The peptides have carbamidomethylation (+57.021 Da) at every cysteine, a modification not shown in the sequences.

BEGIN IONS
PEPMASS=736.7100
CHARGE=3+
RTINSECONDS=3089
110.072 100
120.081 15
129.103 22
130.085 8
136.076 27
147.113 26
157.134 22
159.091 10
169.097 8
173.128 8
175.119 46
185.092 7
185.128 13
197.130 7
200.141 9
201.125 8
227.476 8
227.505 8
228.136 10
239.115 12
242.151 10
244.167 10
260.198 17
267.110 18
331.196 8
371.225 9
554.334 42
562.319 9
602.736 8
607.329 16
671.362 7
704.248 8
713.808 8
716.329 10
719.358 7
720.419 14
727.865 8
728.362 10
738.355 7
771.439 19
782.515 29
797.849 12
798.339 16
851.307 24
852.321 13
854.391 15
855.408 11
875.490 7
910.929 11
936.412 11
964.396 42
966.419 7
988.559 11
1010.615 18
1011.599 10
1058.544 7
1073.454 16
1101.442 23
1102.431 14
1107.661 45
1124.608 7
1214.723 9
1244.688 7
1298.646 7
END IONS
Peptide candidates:
#1 HENCYFLHPPMPALLQLK, probability 0.99
Mods: only the fixed ones | Matched intensity: 61% | Bonds covered: 12 of 17 | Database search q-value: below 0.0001 | Protein match: NAD-capped RNA hydrolase NUDT12 (NUDT12, Q29RH3) | Location: 226-243 | Precursor neutral mass: 2207.108 Da
Annotation: 110.07 (Imm-H), 120.08 (Imm-F), 129.10 (y1-H2O), 130.09 (y1-NH3), 136.08 (Imm-Y), 147.11 (y1), 157.13 (internal-AL-CO), 169.10 (internal-PA), 185.13 (internal-AL), 239.12 (a2), 242.15 (internal-LQ), 260.20 (y2), 267.11 (b2), 371.23 (y3-NH3), 554.33 (y10++), 607.33 (internal-PPMPAL), 704.25 (b5), 713.81 (b11++), 782.52 (y7), 797.85 (b13++), 851.31 (b6), 854.39 (b14++), 910.93 (b15++), 964.40 (b7), 1010.62 (y9), 1101.44 (b8), 1107.66 (y10)

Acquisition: Organism: Bos taurus. Experimental condition: strain: Holstein; material: rumen epithelium. The protease used was trypsin. Spectra were recorded on Q Exactive HF using HCD fragmentation.